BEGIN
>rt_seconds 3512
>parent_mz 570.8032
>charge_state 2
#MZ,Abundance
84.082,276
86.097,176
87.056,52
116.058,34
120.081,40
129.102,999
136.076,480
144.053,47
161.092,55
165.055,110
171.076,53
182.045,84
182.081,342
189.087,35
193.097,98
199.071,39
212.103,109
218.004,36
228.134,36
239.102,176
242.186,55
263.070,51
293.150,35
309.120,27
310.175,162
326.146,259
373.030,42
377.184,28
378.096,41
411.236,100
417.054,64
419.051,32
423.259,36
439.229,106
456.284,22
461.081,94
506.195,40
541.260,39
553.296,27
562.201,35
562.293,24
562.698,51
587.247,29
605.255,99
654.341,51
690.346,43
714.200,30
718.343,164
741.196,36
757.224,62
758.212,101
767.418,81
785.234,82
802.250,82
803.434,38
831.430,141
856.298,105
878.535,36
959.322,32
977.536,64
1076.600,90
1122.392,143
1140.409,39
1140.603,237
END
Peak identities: 182.081 = y(1) +Y, 310.175 = y(2) +K, 423.259 = y(3) +L, 878.535 = y(7), 263.070 = b(2) +DM[Oxidation], 378.096 = b(3) +D, 506.195 = b(4) +K, 605.255 = b(5) +V, 718.343 = b(6) +L, 831.430 = b(7) +L, 293.150 = y(2)-NH3, 199.071 = b(2)-CH4SO, 541.260 = b(5)-CH4SO, 587.247 = b(5)-H2O, 654.341 = b(6)-CH4SO, 690.346 = a(6), 803.434 = a(7), 562.293 = parent-NH3++, 1140.603 = parent, 456.284 = internal-DKVL, 84.082 = Imm-K-NH3, 86.097 = Imm-L/I, 136.076 = Imm-Y
Ranked matches:
1. DM[Oxidation]DKVLLKY | 0.99
Elemental formula: C51H85N11O16S; Mass error: +1.9 ppm; Intensity explained: 40%; Backbone bonds with an ion: 7 of 8; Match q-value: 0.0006; Precursor neutral mass: 1139.592 Da; Order taken from the database: D1-M2

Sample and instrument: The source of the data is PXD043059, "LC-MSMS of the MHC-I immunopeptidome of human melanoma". The sample material stems from Homo sapiens. Protease: none. The instrument in this experiment was orbitrap.